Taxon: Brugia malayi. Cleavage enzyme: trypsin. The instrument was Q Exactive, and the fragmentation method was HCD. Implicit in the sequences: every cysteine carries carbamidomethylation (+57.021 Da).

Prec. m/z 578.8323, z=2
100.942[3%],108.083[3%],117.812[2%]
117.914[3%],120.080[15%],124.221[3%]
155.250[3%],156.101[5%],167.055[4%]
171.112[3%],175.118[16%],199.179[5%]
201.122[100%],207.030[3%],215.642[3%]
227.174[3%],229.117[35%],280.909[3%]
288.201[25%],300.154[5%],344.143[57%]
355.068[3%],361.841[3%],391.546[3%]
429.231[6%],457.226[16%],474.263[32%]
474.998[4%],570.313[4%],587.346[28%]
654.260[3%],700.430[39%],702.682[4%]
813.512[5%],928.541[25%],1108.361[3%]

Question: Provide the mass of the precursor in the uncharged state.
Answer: Neutral mass = 2 × (m/z − 1.00728) = 1155.650 Da.

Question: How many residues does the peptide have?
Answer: Length: 10 residues.

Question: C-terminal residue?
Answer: Arginine, written R.

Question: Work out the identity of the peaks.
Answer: 175.118 = y1 +R | 288.201 = y2 +L | 474.263 = y4 +GE | 587.346 = y5 +L | 700.430 = y6 +I | 813.512 = y7 +I | 928.541 = y8 +D | 229.117 = b2 +DI | 344.143 = b3 +D | 457.226 = b4 +I | 570.313 = b5 +I | 201.122 = a2 | 429.231 = a4 | 171.112 = int LG | 199.179 = int II-CO | 227.174 = int II | 300.154 = int LGE

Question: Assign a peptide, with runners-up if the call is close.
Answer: DIDIILGELR, probability 99%